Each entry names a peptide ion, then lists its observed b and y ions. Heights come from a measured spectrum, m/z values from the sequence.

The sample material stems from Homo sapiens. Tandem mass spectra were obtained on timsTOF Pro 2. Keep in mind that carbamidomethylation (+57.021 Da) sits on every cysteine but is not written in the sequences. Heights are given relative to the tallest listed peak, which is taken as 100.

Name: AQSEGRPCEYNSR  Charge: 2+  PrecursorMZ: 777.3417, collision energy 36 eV
mass:539.257 | height:65 | assignment:y4+
mass:629.300 | height:100 | assignment:b6+
mass:668.300 | height:18 | assignment:y5+
mass:925.383 | height:18 | assignment:y7+
mass:1015.426 | height:17 | assignment:b9+

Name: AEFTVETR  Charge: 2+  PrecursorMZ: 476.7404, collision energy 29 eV
mass:276.167 | height:85 | assignment:y2+
mass:405.209 | height:100 | assignment:y3+
mass:504.278 | height:84 | assignment:y4+
mass:605.325 | height:95 | assignment:y5+
mass:752.394 | height:58 | assignment:y6+

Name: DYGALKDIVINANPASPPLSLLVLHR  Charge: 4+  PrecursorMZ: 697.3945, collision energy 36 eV
mass:279.098 | height:17 | assignment:b2+
mass:312.178 | height:16 | assignment:y2+
mass:336.119 | height:37 | assignment:b3+
mass:407.156 | height:30 | assignment:b4+
mass:419.269 | height:38 | assignment:y7++
mass:425.262 | height:48 | assignment:y3+
mass:488.261 | height:49 | assignment:b9++
mass:524.330 | height:60 | assignment:y4+
mass:524.337 | height:69 | assignment:y9++
mass:572.864 | height:100 | assignment:y10++
mass:616.380 | height:6 | assignment:y11++
mass:637.343 | height:19 | assignment:b12++
mass:637.414 | height:20 | assignment:y5+
mass:648.335 | height:44 | assignment:b6+
mass:651.898 | height:38 | assignment:y12++
mass:700.425 | height:31 | assignment:y13++
mass:750.498 | height:15 | assignment:y6+
mass:763.362 | height:19 | assignment:b7+
mass:837.531 | height:19 | assignment:y7+
mass:876.446 | height:7 | assignment:b8+
mass:950.615 | height:16 | assignment:y8+
mass:975.515 | height:28 | assignment:b9+
mass:975.520 | height:31 | assignment:b19++
mass:1047.667 | height:42 | assignment:y9+
mass:1088.599 | height:6 | assignment:b10+
mass:1144.720 | height:19 | assignment:y10+
mass:1202.642 | height:16 | assignment:b11+
mass:1231.752 | height:12 | assignment:y11+
mass:1273.679 | height:8 | assignment:b12+
mass:1302.789 | height:12 | assignment:y12+
mass:1399.842 | height:20 | assignment:y13+

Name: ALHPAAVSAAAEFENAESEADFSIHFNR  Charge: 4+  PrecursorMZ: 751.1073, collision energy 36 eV
mass:322.187 | height:76 | assignment:b3+
mass:374.211 | height:23 | assignment:b8++
mass:409.730 | height:27 | assignment:b9++
mass:436.230 | height:8 | assignment:y3+
mass:445.248 | height:100 | assignment:b10++
mass:460.741 | height:37 | assignment:y7++
mass:480.767 | height:39 | assignment:b11++
mass:490.277 | height:18 | assignment:b5+
mass:518.254 | height:9 | assignment:y8++
mass:545.288 | height:8 | assignment:b12++
mass:553.773 | height:34 | assignment:y9++
mass:561.314 | height:88 | assignment:b6+
mass:573.289 | height:31 | assignment:y4+
mass:660.383 | height:9 | assignment:b7+
mass:661.810 | height:93 | assignment:y11++
mass:683.344 | height:17 | assignment:b14++
mass:686.373 | height:8 | assignment:y5+
mass:726.331 | height:9 | assignment:y12++
mass:747.415 | height:18 | assignment:b8+
mass:761.850 | height:20 | assignment:y13++
mass:773.405 | height:19 | assignment:y6+
mass:775.884 | height:18 | assignment:b16++
mass:818.452 | height:32 | assignment:b9+
mass:818.871 | height:39 | assignment:y14++
mass:889.489 | height:49 | assignment:b10+
mass:920.474 | height:69 | assignment:y7+
mass:948.442 | height:18 | assignment:b19++
mass:956.927 | height:8 | assignment:y16++
mass:960.526 | height:49 | assignment:b11+
mass:1035.501 | height:71 | assignment:y8+
mass:1089.569 | height:65 | assignment:b12+
mass:1106.538 | height:49 | assignment:y9+
mass:1236.637 | height:10 | assignment:b13+
mass:1322.612 | height:8 | assignment:y11+
mass:1365.680 | height:24 | assignment:b14+
mass:1636.735 | height:30 | assignment:y14+

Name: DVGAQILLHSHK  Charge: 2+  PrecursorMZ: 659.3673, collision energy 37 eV
mass:272.124 | height:56 | assignment:b3+
mass:284.172 | height:19 | assignment:y2+
mass:343.161 | height:9 | assignment:b4+
mass:371.204 | height:33 | assignment:y3+
mass:471.220 | height:47 | assignment:b5+
mass:508.263 | height:100 | assignment:y4+
mass:584.304 | height:9 | assignment:b6+
mass:621.347 | height:41 | assignment:y5+
mass:697.388 | height:34 | assignment:b7+
mass:734.431 | height:28 | assignment:y6+
mass:847.515 | height:57 | assignment:y7+
mass:947.531 | height:34 | assignment:b9+
mass:975.573 | height:39 | assignment:y8+
mass:1034.563 | height:19 | assignment:b10+
mass:1046.611 | height:38 | assignment:y9+
mass:1103.632 | height:42 | assignment:y10+

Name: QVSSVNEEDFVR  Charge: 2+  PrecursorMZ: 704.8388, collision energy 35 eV
mass:421.256 | height:42 | assignment:y3+
mass:536.283 | height:55 | assignment:y4+
mass:665.325 | height:78 | assignment:y5+
mass:794.368 | height:95 | assignment:y6+
mass:908.411 | height:100 | assignment:y7+
mass:1007.479 | height:42 | assignment:y8+
mass:1094.511 | height:14 | assignment:y9+
mass:1181.543 | height:12 | assignment:y10+
mass:1280.612 | height:15 | assignment:y11+

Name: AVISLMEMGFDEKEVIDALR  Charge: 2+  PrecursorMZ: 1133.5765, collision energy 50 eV
mass:359.240 | height:100 | assignment:y3+
mass:484.313 | height:10 | assignment:b5+
mass:587.351 | height:60 | assignment:y5+
mass:932.458 | height:21 | assignment:b9+
mass:943.557 | height:38 | assignment:y8+
mass:1072.600 | height:24 | assignment:y9+
mass:1079.526 | height:28 | assignment:b10+
mass:1187.627 | height:30 | assignment:y10+
mass:1391.717 | height:20 | assignment:y12+

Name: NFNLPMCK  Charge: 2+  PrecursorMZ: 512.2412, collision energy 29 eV
mass:307.143 | height:100 | assignment:y2+
mass:438.184 | height:38 | assignment:y3+
mass:535.237 | height:100 | assignment:y4+
mass:648.321 | height:16 | assignment:y5+
mass:762.364 | height:87 | assignment:y6+

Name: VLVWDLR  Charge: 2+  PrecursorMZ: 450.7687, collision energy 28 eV
mass:288.203 | height:100 | assignment:y2+
mass:403.230 | height:30 | assignment:y3+
mass:589.309 | height:18 | assignment:y4+
mass:688.378 | height:56 | assignment:y5+
mass:801.462 | height:26 | assignment:y6+

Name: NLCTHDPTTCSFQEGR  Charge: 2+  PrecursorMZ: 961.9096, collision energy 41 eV
mass:361.183 | height:95 | assignment:y3+
mass:388.165 | height:82 | assignment:b3+
mass:489.213 | height:93 | assignment:b4+
mass:489.242 | height:39 | assignment:y4+
mass:626.271 | height:64 | assignment:b5+
mass:741.298 | height:89 | assignment:b6+
mass:883.373 | height:43 | assignment:y7+
mass:1182.521 | height:64 | assignment:y10+
mass:1200.477 | height:98 | assignment:b10+
mass:1297.548 | height:100 | assignment:y11+
mass:1434.607 | height:43 | assignment:y12+

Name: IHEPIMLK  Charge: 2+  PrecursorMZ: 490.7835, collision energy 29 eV
mass:251.150 | height:92 | assignment:b2+
mass:260.197 | height:52 | assignment:y2+
mass:380.193 | height:60 | assignment:b3+
mass:391.237 | height:100 | assignment:y3+
mass:477.246 | height:42 | assignment:b4+
mass:590.330 | height:58 | assignment:b5+
mass:601.374 | height:67 | assignment:y5+
mass:721.370 | height:14 | assignment:b6+
mass:730.417 | height:30 | assignment:y6+
mass:867.476 | height:35 | assignment:y7+

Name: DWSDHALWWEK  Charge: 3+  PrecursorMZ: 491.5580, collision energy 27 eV
mass:462.235 | height:100 | assignment:y3+
mass:586.280 | height:41 | assignment:y9++
mass:648.314 | height:42 | assignment:y4+
mass:761.398 | height:62 | assignment:y5+
mass:825.353 | height:39 | assignment:b7+
mass:832.435 | height:39 | assignment:y6+